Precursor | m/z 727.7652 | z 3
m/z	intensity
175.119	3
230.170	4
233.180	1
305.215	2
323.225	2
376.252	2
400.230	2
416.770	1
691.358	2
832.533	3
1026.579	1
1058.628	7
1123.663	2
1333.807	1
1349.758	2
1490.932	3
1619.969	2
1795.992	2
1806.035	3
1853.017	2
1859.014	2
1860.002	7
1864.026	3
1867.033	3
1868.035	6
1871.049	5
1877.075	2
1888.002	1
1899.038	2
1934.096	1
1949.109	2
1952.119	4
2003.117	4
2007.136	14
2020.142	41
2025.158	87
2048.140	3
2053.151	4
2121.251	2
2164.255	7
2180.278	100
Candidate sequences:
* (+304.21)-AGEEK(+304.21)PEK(+304.21)PQR: 0.90
Modified residues: a TMTpro tag on the N-terminus, a TMTpro tag on K5 and a TMTpro tag on K8
Elemental formula: C77[13C]21H164N20[15N]6O28
Calculated mass: 2180.2735 Da
Intensity explained: 10%
Bonds covered: 7 of 10
Precursor neutral mass: 2180.274 Da
Residues the ladder does not order: G2-E3, P6-E7, P9-Q10
Assignments: 1058.628 is y6+, 1490.932 is y7+, 1806.035 is y10+, 832.533 is y4+, 175.119 is y1+, 1123.663 is b5+, 400.230 is y3+, 305.215 is cleaved tag, 376.252 is b1+, 1349.758 is b7+, 1619.969 is y8+, 691.358 is b4+, 416.770 is y4++

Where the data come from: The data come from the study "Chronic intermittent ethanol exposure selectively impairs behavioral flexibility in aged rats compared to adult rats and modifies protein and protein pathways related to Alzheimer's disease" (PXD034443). Source organism: Rattus norvegicus. Sample details: material: hippocampus; time: young adult (8 weeks old at start); tmt mix: ethanol gavage and water gavage rats; fraction: 2. Peptides were generated by digestion with trypsin. Instrument | Q Exactive HF.